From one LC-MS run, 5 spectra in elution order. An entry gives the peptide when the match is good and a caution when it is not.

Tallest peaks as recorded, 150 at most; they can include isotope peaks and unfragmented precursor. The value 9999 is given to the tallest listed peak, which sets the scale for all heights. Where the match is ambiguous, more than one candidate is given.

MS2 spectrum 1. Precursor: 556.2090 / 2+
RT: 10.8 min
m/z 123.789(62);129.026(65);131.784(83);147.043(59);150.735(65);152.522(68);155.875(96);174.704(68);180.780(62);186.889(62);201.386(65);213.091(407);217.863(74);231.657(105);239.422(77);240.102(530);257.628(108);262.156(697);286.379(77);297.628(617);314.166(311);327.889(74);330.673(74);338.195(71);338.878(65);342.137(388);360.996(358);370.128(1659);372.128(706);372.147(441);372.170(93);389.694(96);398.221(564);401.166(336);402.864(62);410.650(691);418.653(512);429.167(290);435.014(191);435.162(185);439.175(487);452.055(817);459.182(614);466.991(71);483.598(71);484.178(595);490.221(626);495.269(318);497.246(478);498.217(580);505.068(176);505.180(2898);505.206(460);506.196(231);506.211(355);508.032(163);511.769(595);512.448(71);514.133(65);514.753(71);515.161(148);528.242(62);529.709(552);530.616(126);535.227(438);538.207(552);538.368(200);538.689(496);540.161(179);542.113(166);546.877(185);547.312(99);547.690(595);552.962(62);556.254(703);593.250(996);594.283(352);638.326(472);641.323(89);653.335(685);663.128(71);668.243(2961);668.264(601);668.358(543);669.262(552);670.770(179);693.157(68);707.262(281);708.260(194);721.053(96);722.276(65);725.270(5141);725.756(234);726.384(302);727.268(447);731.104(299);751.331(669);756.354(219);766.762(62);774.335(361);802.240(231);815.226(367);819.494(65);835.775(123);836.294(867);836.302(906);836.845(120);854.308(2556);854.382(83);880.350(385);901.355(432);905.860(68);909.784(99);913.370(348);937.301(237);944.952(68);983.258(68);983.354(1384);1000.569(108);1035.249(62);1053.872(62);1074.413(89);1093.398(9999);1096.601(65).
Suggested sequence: QEEGYY[+79.9663]SR (high, 98%)
Ions assigned: b2-H2O 240.102; y2 262.156; b3-NH3 370.128; y6-H2O^2 418.653; y3 505.180; precursor-NH3^2 547.690; y4 668.243; y5-H2O 707.262; y5-H2O 13C 708.260; y5 725.270; y6-H2O 836.294; y6 854.308; b7 937.301; y7 983.354

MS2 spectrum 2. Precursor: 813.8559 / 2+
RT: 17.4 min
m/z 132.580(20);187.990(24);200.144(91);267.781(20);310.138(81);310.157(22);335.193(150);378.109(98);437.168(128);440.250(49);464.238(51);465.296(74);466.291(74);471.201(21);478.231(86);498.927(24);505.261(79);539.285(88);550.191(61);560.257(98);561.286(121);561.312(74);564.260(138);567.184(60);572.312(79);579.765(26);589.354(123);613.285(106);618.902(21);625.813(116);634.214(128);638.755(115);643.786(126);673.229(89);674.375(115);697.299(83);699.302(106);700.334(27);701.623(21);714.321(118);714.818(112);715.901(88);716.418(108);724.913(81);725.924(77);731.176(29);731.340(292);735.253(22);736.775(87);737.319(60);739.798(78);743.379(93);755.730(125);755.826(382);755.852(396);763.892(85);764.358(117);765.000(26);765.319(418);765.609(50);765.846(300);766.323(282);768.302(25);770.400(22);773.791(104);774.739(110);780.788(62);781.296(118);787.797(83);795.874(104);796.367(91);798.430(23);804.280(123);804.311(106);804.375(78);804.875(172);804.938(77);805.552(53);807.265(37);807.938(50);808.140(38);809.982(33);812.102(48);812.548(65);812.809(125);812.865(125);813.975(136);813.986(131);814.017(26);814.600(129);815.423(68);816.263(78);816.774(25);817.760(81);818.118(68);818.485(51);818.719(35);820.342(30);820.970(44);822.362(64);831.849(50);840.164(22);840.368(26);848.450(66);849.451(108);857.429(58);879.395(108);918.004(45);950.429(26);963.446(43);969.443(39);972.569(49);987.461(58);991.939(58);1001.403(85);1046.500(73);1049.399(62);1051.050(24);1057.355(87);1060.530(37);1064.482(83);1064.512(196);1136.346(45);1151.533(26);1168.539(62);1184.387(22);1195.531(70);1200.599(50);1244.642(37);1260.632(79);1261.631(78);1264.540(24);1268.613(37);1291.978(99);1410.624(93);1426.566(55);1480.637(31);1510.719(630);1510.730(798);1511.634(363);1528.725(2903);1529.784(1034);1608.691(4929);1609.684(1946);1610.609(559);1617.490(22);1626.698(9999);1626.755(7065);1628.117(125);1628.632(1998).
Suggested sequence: ENSRPDSS[+79.9663]LPETSK (low, 55%); alternatively ENSRPDS[+79.9663]SLPETSK (very low, 35%)
Ions assigned under the best match: y3 335.193; y4 464.238; y5 561.286; y6 674.375; b12^2 697.299; b6 699.302; y13-H3PO4^2 700.334; y7-H3PO4 743.379; b9-NH3 1049.399; y13-NH3 1480.637; precursor 1626.698

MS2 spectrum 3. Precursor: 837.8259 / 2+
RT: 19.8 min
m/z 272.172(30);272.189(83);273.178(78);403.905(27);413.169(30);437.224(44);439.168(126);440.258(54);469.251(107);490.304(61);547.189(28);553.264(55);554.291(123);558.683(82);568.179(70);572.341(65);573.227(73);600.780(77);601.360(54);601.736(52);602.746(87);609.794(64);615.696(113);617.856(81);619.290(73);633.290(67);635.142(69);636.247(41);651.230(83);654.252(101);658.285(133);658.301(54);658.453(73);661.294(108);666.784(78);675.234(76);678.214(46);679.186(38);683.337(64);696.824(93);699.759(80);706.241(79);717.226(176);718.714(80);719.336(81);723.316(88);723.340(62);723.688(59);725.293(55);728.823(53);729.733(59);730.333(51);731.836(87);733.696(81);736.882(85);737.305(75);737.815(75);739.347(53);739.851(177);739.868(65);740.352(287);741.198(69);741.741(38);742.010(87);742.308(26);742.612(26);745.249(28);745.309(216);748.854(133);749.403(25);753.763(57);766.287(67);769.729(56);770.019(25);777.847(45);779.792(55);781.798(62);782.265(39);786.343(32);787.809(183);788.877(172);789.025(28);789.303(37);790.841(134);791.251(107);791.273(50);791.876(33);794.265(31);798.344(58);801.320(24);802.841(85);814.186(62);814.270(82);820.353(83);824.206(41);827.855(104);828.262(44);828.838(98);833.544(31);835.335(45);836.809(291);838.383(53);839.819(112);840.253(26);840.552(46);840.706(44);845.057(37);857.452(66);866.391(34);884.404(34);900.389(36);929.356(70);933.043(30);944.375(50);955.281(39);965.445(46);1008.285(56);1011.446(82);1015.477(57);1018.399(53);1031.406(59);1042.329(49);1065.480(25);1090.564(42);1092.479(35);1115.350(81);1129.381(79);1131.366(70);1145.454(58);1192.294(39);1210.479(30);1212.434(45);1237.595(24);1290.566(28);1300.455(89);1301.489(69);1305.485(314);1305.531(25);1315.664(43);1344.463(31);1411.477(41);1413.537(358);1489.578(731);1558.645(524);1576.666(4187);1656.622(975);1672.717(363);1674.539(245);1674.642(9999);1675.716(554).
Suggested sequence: NFIGNSNHGS[+79.9663]QS[+79.9663]PR (medium, 65%); alternatively NFIGNS[+79.9663]NHGSQS[+79.9663]PR (very low, 25%)
Ions assigned under the best match: y2 272.172; y3 439.168; y4-H3PO4 469.251; y10-H3PO4^2 573.227; y11-H3PO4^2 601.736; b6 633.290; y5-H3PO4 636.247; y12-H3PO4^2 658.285; y6 791.251; b8-H2O 866.391; b8 884.404; y8-H3PO4 944.375; y9-H3PO4 1031.406; y9 1129.381; y10-H3PO4 1145.454; y11 1300.455; b12-H3PO4 1305.485; y12 1413.537; precursor 1674.642

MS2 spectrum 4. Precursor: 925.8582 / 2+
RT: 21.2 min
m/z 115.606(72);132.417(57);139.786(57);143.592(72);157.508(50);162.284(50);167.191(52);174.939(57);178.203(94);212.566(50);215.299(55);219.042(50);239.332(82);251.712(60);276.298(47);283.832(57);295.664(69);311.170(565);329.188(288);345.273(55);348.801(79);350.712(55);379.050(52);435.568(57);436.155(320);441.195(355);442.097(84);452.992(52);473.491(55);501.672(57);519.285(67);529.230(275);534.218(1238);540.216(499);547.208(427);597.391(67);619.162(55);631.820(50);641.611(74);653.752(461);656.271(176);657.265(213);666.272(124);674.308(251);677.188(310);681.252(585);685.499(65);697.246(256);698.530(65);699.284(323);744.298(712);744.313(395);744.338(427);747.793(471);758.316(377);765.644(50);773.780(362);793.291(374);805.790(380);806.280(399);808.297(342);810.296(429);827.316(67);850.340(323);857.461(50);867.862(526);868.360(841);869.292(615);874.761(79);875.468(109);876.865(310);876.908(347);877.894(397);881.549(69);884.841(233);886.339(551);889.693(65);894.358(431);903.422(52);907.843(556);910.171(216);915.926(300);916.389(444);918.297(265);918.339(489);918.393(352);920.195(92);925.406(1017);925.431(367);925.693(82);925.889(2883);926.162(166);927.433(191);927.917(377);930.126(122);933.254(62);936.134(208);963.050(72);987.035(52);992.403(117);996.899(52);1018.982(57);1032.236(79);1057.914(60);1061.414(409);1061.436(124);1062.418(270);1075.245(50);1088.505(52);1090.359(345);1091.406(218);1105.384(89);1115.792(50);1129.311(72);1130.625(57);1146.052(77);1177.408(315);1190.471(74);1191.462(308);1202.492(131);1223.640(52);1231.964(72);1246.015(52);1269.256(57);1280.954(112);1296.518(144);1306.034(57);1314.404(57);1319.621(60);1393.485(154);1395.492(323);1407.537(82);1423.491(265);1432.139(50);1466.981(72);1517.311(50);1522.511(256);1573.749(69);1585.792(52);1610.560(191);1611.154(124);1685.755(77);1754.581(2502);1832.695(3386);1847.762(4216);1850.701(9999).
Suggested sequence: QLSESESS[+79.9663]LEM[+15.9949]DDER (fairly high, 90%); alternatively QLSESES[+79.9663]SLEM[+15.9949]DDER (very low, 10%)
Ions assigned under the best match: b3-H2O 311.170; b4-NH3 441.195; y4 534.218; y9-H3PO4^2 540.216; b6-NH3 657.265; b6 674.308; y5 681.252; y11^2 697.246; b7-NH3 744.298; y6 810.296; precursor-H3PO4^2 876.865; y8-H3PO4 992.403; y9 1177.408; y11 1393.485; y12 1522.511; precursor 1850.701

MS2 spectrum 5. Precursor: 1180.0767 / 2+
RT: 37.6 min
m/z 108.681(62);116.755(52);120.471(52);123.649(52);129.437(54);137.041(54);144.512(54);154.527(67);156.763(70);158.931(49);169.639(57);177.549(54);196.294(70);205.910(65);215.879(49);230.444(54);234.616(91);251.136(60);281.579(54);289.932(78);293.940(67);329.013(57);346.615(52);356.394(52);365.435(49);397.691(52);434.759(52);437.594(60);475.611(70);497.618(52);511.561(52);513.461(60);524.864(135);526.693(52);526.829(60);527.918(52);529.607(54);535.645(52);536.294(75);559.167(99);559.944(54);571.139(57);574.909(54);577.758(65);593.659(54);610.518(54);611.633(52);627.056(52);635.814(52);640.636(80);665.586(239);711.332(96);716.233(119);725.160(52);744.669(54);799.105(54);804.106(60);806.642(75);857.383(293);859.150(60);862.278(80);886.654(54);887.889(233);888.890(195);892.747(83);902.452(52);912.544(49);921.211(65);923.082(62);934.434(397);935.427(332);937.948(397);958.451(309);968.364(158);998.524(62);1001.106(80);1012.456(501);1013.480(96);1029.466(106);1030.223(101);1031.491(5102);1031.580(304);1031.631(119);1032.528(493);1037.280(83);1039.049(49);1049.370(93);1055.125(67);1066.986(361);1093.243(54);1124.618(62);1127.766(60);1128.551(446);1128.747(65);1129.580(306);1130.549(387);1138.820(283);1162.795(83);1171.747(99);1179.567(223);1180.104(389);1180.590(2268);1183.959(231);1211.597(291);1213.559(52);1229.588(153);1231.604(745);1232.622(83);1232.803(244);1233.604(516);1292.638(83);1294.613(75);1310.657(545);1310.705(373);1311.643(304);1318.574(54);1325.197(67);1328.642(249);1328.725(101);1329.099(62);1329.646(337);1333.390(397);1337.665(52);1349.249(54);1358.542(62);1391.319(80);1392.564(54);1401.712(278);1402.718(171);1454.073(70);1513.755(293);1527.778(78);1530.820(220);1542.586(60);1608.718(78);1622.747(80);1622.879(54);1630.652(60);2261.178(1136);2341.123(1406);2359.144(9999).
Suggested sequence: LLEENETEAVTVPTPS[+79.9663]PTPVR (low, 45%); alternatively LLEENETEAVTVPTPSPT[+79.9663]PVR (very low, 30%); alternatively LLEENETEAVTVPT[+79.9663]PSPTPVR (very low, 15%)
Ions assigned under the best match: y8 934.434; y17^2 937.948; b8 958.451; b9-NH3 1012.456; y9-H2O 1013.480; b9 1029.466; y9 1031.491; y19^2 1066.986; b10 1128.551; y10 1130.549; b11-H2O 1211.597; b11 1229.588; y11 1231.604; b12-H2O 1310.657; b12-NH3 1311.643; b12 1328.642; b12 13C 1329.646; y13 1401.712; y13 13C 1402.718; precursor 2359.144

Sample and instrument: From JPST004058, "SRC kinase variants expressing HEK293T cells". The analysed material came from Homo sapiens. Sample conditions: strain: HEK293T; material: cell lysate; extract: TiO2 phosphopeptide enrichment. The digesting enzyme was trypsin.